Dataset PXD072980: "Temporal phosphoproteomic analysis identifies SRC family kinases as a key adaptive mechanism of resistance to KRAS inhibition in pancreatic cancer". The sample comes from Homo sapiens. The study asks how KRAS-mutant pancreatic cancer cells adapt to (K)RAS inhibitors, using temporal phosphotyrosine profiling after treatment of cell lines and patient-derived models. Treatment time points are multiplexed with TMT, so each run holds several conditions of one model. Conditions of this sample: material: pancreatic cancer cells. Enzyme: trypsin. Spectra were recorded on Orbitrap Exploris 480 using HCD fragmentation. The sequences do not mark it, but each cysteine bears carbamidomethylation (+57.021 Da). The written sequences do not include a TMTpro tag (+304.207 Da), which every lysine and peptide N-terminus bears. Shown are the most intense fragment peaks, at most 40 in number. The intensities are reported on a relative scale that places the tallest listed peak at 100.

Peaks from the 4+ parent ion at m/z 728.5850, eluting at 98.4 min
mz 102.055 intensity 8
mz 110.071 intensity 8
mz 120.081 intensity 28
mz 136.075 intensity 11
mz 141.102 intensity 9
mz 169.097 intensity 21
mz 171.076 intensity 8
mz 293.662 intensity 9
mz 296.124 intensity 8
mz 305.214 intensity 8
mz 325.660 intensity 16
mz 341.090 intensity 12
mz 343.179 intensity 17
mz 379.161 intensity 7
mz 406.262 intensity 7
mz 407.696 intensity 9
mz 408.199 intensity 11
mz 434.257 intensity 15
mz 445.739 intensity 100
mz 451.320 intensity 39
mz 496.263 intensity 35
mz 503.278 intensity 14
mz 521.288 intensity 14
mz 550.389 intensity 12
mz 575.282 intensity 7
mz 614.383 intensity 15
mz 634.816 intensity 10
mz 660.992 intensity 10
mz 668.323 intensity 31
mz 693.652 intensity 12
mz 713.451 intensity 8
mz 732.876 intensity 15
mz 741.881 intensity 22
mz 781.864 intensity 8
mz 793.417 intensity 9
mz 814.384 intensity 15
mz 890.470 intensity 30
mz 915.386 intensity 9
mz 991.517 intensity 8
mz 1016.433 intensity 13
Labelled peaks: 451.320 = y1 | 550.389 = y2 | 793.417 = y3 | 890.470 = y4 | 445.739 = y4++ | 991.517 = y5 | 496.263 = y5++ | 434.257 = b1 | 521.288 = b2 | 668.323 = b3 | 915.386 = b5 | 1016.433 = b6 | 741.881 = y10-H3PO4++ | 781.864 = y10-H2O++ | 503.278 = b2-H2O | 406.262 = a1 | 141.102 = int(PA-CO) | 169.097 = int(PA) | 341.090 = int(PY(+79.97)) | 102.055 = imm. E | 120.081 = imm. F | 136.075 = imm. Y | 305.214 = intact tag
Suggested sequence: ESM(+15.99)CSTPAFPVS(+79.97)PETPY(+79.97)VK
ID confidence: 95%
Mods: oxidation on M3, phosphorylation on S12 and phosphorylation on Y17 | Formula: C110[13C]14H195N23[15N]4O44P2S2 | Monoisotopic mass: 2910.3119 Da | Precursor error: -0.3 ppm | Bond coverage: 10 of 18 | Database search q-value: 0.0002 | Source protein: Tensin-3 (TNS3, Q68CZ2) | Taxon: Homo sapiens | Neutral mass: 2910.311 Da | Order not fixed by the main ion series: C4-S5, P7-E14